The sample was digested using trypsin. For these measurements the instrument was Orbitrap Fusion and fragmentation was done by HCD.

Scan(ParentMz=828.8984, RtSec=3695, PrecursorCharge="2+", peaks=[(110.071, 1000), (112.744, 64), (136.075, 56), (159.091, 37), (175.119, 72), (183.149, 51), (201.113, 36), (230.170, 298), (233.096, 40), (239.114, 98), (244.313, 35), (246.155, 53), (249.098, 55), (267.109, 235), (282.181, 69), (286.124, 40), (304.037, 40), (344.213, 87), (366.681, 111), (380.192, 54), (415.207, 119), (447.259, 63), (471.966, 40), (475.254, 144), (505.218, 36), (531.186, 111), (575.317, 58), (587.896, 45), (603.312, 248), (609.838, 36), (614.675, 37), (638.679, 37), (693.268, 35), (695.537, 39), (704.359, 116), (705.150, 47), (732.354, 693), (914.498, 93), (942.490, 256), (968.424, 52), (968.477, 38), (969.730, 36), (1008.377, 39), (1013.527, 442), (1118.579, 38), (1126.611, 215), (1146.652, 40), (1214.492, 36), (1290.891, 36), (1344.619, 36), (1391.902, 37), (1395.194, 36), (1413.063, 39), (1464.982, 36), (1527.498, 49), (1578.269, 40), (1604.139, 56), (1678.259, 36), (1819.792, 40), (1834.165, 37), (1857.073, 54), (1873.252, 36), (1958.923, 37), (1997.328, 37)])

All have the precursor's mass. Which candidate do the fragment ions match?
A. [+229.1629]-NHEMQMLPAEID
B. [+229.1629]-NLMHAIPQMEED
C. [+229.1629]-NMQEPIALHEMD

Best fit: C

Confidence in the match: firm
Ion assignments:
110.07: H immonium
230.17: whole tag
239.11: HE-CO internal
249.10: HE-H2O internal
267.11: HE internal
282.18: PIA internal
344.21: b1
380.19: LHE internal
447.26: a2
475.25: b2
531.19: y4
575.32: a3
603.31: b3
704.36: a4
732.35: b4
914.50: a6
942.49: b6
1013.53: b7
1126.61: b8